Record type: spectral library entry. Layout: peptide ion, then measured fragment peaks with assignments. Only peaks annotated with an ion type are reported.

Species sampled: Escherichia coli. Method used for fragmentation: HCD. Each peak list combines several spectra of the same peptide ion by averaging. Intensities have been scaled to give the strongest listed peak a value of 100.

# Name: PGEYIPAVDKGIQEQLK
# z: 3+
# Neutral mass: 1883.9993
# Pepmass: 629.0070
Product m/z, relative abundance, annotation
130.0864, 27, y1-NH3
136.0757, 78, imm(Y)
147.1128, 40, y1
155.0815, 49, b2
284.1242, 55, b3
299.1718, 27, internal GIQ
350.1340, 42, internal GEY
447.1876, 58, b4
532.2769, 25, a5
560.2673, 35, b5
663.3765, 100, y12^2
815.4658, 42, y7
1058.5750, 25, y9
1325.7448, 40, y12
END
ID confidence: 99%

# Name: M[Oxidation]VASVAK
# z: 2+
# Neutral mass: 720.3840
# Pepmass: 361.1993
Product m/z, relative abundance, annotation
129.1025, 78, y1-H2O
130.0864, 58, y1-NH3
147.1129, 100, y1
200.1397, 12, y2-H2O
218.1499, 52, y2
219.1162, 64, a2
247.1109, 10, b2
317.2177, 14, y3
329.2012, 66, prec-CH4SO^2
404.2504, 19, y4
440.2501, 11, b5-CH4SO
475.2879, 55, y5
511.2878, 13, b6-CH4SO
574.3559, 10, y6
END
ID confidence: 99%

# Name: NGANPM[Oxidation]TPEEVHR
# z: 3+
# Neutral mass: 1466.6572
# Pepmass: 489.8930
Product m/z, relative abundance, annotation
102.0552, 28, imm(E)
110.0715, 98, imm(H)
129.0655, 15, internal GA
158.0921, 14, y1-NH3
172.0718, 31, b2
175.1192, 98, y1
225.0981, 17, b3-H2O
226.0808, 13, b3-NH3
243.1092, 19, b3
245.0957, 25, internal PM[Oxidation]
312.1784, 14, y2
383.6951, 22, y6^2
411.2440, 18, y3
425.2187, 13, y7-H2O^2
524.2673, 14, y9-CH4SO^2
540.2851, 19, y4
547.2580, 21, y9-H2O^2
556.2633, 82, y9^2
669.3324, 14, y5
766.3851, 100, y6
867.4325, 36, y7
END
ID confidence: 99%

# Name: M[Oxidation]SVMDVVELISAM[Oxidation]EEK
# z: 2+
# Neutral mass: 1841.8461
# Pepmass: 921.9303
Product m/z, relative abundance, annotation
235.0744, 64, b2
316.1325, 28, b3-H2O
334.1429, 100, b3
387.1903, 21, y3-H2O
646.3008, 39, y6-CH4SO
710.3019, 72, y6
823.3875, 36, y7
936.4685, 37, y8
1001.5084, 32, y9-CH4SO
1065.5082, 58, y9
1100.5808, 41, y10-CH4SO
1164.5806, 65, y10
1378.6757, 25, y12
1445.7281, 24, y13-CH4SO
1509.7130, 35, y13
END
ID confidence: 85%
Other contenders: M[Oxidation]SVM[Oxidation]DVVELISAMEEK (prob. 10%)